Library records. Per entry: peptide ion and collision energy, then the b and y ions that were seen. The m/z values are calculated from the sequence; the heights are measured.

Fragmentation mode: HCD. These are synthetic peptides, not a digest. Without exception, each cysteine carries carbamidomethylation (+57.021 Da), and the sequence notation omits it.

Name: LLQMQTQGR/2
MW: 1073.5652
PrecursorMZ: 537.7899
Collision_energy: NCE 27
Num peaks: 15
175.119 7 y1+
227.175 39 b2+
232.140 17 y2+
295.156 3 y5++
355.234 34 b3+
360.199 13 y3+
424.706 41 y7++
461.247 34 y4+
481.248 17 y8++
486.274 4 b4+
589.305 44 y5+
614.333 3 b5+
720.346 91 y6+
848.404 100 y7+
961.488 10 y8+

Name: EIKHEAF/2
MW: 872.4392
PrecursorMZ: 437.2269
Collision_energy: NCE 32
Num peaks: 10
166.086 100 y1+
237.123 23 y2+
319.169 6 b5++
354.687 7 b6++
372.706 7 y6++
503.225 14 y4+
508.288 8 b4+
631.320 21 y5+
637.330 7 b5+
708.367 8 b6+

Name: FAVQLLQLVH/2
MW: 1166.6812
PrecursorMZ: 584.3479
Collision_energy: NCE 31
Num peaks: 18
156.077 25 y1+
219.113 100 b2+
255.145 13 y2+
305.190 1 y5++
318.181 12 b3+
368.229 14 y3+
425.761 6 y7++
446.240 9 b4+
475.295 7 y8++
496.288 12 y4+
559.324 5 b5+
609.372 34 y5+
672.408 2 b6+
722.456 40 y6+
850.515 22 y7+
913.551 1 b8+
949.583 16 y8+
1020.620 5 y9+

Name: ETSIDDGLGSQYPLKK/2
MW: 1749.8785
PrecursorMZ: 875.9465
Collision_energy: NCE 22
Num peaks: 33
147.113 23 y1+
231.098 8 b2+
275.208 15 y2+
318.130 13 b3+
388.292 3 y3+
431.214 8 b4+
485.345 100 y4+
545.816 10 y10++
546.241 28 b5+
603.330 20 y11++
648.408 28 y5+
660.843 14 y12++
661.268 48 b6+
717.385 25 y13++
718.289 7 b7+
760.901 95 y14++
776.466 9 y6+
802.894 5 b15++
811.425 43 y15++
831.373 17 b8+
863.499 24 y7+
888.395 5 b9+
920.520 94 y8+
975.427 3 b10+
1033.604 10 y9+
1090.625 84 y10+
1103.485 11 b11+
1205.652 43 y11+
1266.548 28 b12+
1320.679 57 y12+
1433.763 5 y13+
1476.685 7 b14+
1520.796 7 y14+

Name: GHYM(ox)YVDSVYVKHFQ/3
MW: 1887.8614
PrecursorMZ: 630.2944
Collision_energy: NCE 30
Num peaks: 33
147.076 88 y1+
195.088 100 b2+
253.097 2 b4++
294.145 30 y2+
329.687 8 y5++
334.628 4 b5++
358.151 33 b3+
384.163 13 b6++
411.219 54 y6++
431.204 64 y3+
441.676 10 b7++
460.753 9 y7++
485.192 11 b8++
504.269 17 y8++
505.186 29 b4+
559.299 48 y4+
561.783 4 y9++
658.367 51 y5+
668.250 48 b5+
692.848 9 y11++
766.366 6 y12++
767.318 23 b6+
798.369 4 b13++
821.430 98 y6+
847.898 18 y13++
882.345 25 b7+
920.499 11 y7+
969.377 31 b8+
1007.531 12 y8+
1068.446 13 b9+
1122.558 22 y9+
1221.626 3 y10+
1231.509 4 b10+

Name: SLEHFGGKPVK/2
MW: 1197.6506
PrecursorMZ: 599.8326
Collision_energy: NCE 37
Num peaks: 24
147.113 59 y1+
201.123 46 b2+
246.181 15 y2+
330.166 5 b3+
343.234 100 y3+
428.719 3 b8++
435.253 43 y8++
467.225 59 b4+
471.329 7 y4+
477.246 15 b9++
499.775 9 y9++
526.780 6 b10++
528.350 7 y5+
556.317 6 y10++
585.372 63 y6+
614.293 30 b5+
671.315 11 b6+
728.336 16 b7+
732.440 78 y7+
856.431 30 b8+
869.499 31 y8+
953.484 3 b9+
998.542 15 y9+
1052.552 7 b10+

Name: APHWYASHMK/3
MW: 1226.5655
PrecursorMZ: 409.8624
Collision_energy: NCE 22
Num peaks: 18
147.113 12 y1+
169.097 26 b2+
208.110 5 y3++
251.626 7 y4++
278.153 12 y2+
287.144 10 y5++
306.156 7 b3+
328.153 5 b5++
415.212 12 y3+
461.716 17 y7++
475.717 12 b8++
502.244 38 y4+
530.245 98 y8++
573.281 33 y5+
578.771 100 y9++
655.299 12 b5+
736.345 17 y6+
922.424 21 y7+

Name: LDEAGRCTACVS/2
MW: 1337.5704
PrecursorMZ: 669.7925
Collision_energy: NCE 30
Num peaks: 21
106.050 8 y1+
205.118 43 y2+
229.118 52 b2+
358.161 23 b3+
365.149 18 y3+
429.198 10 b4+
436.186 3 y4+
452.203 9 b8++
487.722 23 b9++
567.737 35 b10++
617.271 8 b11++
642.321 10 b6+
802.351 7 b7+
853.365 3 y7+
903.399 21 b8+
910.387 28 y8+
974.436 100 b9+
981.424 24 y9+
1110.467 19 y10+
1134.467 86 b10+
1225.494 11 y11+

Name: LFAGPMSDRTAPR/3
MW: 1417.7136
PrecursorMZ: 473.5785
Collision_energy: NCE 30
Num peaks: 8
175.119 2 y1+
261.160 8 b2+
300.682 6 y5++
515.759 7 y9++
544.269 23 y10++
579.788 100 y11++
600.358 1 y5+
653.322 28 y12++